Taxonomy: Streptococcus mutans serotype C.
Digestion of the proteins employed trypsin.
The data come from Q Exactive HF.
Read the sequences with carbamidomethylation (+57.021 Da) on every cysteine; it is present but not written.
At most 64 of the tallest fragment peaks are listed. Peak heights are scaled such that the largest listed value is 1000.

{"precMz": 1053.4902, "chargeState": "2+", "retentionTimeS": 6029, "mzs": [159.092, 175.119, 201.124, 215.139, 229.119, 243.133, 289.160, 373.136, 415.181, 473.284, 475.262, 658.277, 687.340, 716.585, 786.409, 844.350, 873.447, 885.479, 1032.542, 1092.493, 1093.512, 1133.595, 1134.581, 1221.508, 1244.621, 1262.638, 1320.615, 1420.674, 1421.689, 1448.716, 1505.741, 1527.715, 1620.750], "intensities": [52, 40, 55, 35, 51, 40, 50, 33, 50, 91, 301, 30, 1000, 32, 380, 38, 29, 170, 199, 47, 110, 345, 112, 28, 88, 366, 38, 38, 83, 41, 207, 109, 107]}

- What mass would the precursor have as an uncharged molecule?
  From (m/z − 1.00728) × 2 we get 2104.966 Da.

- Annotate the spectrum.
  imm W = 159.092, y1 = 175.119, a2 = 201.124, b2 = 229.119, y3 = 289.160, internal ADAN[Deamidated] = 373.136, b4 = 415.181, y5 = 475.262, y7 = 687.340, y8 = 786.409, b8 = 844.350, y9 = 885.479, y10 = 1032.542, y11 = 1133.595, b11 = 1221.508, y12-H2O = 1244.621, y12 = 1262.638, y13 = 1448.716, y14 = 1505.741, y15 = 1620.750

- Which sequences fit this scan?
  VEADAN[Deamidated]GWETFVVPDSVGGR [99%]

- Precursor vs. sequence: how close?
  Against the calculated m/z of 1053.4924, the error is -2.0 ppm.

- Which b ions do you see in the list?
  b2, b4, b8 and b11.

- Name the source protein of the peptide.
  Glucose-6-phosphate isomerase (pgi, Q9X670), residues 189 to 208.

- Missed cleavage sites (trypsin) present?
  No site was missed.